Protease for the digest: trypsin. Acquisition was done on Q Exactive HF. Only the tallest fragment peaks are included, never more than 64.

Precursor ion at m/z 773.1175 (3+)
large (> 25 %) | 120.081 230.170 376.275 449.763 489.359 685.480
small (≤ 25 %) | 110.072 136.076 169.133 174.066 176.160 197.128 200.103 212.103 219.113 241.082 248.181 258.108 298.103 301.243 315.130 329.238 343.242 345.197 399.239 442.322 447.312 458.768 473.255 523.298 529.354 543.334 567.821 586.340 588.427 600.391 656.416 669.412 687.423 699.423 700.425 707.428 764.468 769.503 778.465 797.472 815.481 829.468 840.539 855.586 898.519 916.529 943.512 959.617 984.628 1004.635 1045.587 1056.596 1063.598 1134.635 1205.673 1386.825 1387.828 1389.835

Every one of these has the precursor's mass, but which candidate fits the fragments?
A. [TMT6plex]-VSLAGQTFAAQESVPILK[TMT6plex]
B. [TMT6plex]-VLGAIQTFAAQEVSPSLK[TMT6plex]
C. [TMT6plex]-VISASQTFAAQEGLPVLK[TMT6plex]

C, that is, [TMT6plex]-VISASQTFAAQEGLPVLK[TMT6plex].

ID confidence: confident
Fragment matches:
  376.28 y1
  489.36 y2
  588.43 y3
  685.48 y4
  343.24 y4++
  855.59 y6
  984.63 y7
  329.24 b1
  442.32 b2
  529.35 b3
  600.39 b4
  687.42 b5
  815.48 b6
  916.53 b7
  1063.60 b8
  1134.64 b9
  1205.67 b10
  669.41 b5-H2O
  797.47 b6-H2O
  898.52 b7-H2O
  1045.59 b8-H2O
  301.24 a1
  169.13 int(PV-CO)
  197.13 int(PV)
  200.10 int(AQ)
  219.11 int(FA)
  258.11 int(QE)
  315.13 int(QEG)
  120.08 imm(F)
  230.17 intact tag
Likely also present: [TMT6plex]-VVDLLAPYAK[TMT6plex] (2+), giving y2 447.31, b3 543.33, b4 656.42, y4 707.43, b5 769.50, y5 778.47, b6 840.54, y7 1004.64